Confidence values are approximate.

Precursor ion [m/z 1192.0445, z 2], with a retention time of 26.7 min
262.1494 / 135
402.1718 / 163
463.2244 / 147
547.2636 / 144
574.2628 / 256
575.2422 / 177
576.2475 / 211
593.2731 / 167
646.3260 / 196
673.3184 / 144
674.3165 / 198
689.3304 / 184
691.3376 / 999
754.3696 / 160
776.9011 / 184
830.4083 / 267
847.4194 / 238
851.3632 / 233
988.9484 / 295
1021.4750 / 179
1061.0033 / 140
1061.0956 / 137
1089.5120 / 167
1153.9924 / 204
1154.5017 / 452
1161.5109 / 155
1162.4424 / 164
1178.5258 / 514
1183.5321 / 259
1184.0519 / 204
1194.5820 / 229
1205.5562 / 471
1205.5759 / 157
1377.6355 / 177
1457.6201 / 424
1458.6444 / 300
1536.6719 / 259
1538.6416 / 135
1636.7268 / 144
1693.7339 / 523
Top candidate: TSFANAVGVC[+57.0215]GNPSGLC[+57.0215]SDNISR
Certainty: 0.90
Modified residues: carbamidomethylation on C10 and carbamidomethylation on C17; Calculated mass: 2382.0692 Da; Mass error: +2.2 ppm; Matched intensity: 48%; Observed mass: 2382.074 Da; Order not shown by the fragments: T1-A4, N5-V7, G8-V9, C10-N12, P13-S14, G15-L16, C17-I21, S22-R23
Marked peaks:
mz,ion
262.15,y2
851.36,y7
1021.48,y9
1205.56,y11
1536.67,y14
988.95,y19++
691.34,b7
847.42,b9
1178.53,b12
574.26,b6-H2O
575.24,b6-NH3
673.32,b7-H2O
674.32,b7-NH3
830.41,b9-NH3
1161.51,b12-NH3
1183.53,precursor-NH3++

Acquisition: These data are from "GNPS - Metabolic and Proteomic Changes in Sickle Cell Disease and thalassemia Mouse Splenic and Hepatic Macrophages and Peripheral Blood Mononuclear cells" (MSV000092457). The origin of the sample is Mus musculus. Recorded for this sample: material: spleen macrophages; health: beta-thalassemia; genotype: Hbbth3/+ (heterozygous beta1/beta2 globin deletion). Proteolytic enzyme: trypsin. The spectra were recorded on timsTOF Pro 2.